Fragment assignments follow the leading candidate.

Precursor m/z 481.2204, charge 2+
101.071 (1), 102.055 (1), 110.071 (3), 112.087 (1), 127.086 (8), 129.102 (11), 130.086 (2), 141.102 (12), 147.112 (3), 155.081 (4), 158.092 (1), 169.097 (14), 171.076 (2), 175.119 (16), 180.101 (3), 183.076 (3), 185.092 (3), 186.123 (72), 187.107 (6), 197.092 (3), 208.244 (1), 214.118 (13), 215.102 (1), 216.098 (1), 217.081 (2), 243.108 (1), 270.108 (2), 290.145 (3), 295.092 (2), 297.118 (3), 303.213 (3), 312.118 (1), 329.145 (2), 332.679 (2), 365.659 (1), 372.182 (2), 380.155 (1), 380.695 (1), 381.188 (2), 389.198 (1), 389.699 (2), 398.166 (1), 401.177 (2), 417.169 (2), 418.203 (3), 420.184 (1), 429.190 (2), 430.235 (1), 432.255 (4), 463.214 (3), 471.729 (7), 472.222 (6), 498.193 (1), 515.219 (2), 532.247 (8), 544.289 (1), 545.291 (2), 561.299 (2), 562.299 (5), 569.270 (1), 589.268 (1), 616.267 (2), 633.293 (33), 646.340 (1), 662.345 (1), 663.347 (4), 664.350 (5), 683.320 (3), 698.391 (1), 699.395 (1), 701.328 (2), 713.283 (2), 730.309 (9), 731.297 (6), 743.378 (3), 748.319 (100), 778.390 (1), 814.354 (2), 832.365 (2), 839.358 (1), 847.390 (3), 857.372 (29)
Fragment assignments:
mz,ion
175.119,y1 +R
290.145,y2 +D
418.203,y3 +Q
532.247,y4 +N
633.293,y5 +T
748.319,y6 +D
847.390,y7 +V
214.118,b2 +NV
329.145,b3 +D
158.092,y1-NH3
401.177,y3-NH3
515.219,y4-NH3
616.267,y5-NH3
730.309,y6-H2O
731.297,y6-NH3
365.659,y6-H2O(2+)
197.092,b2-NH3
312.118,b3-NH3
186.123,a2
187.107,int(VD-CO)
215.102,int(VD)
216.098,int(TN)
217.081,int(DT)
243.108,int(NQ)
101.071,imm Q
112.087,imm R-NH3
Putative peptide: NVDTNQDR (99%)
Modified residues: none
Elemental formula: C36H60N14O17
Error: +0.2 ppm
Observed mass: 960.426 Da
Residues the ladder does not order: none

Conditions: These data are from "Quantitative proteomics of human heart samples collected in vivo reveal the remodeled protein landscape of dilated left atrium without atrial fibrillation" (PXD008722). Derived from Homo sapiens. Sample details: material: right atrium biopsy; clinical group: mitral valve regurgitation; fraction: 3. Peptides were produced with trypsin as the protease. The fragmentation method was HCD, and the measurements were made on Q Exactive.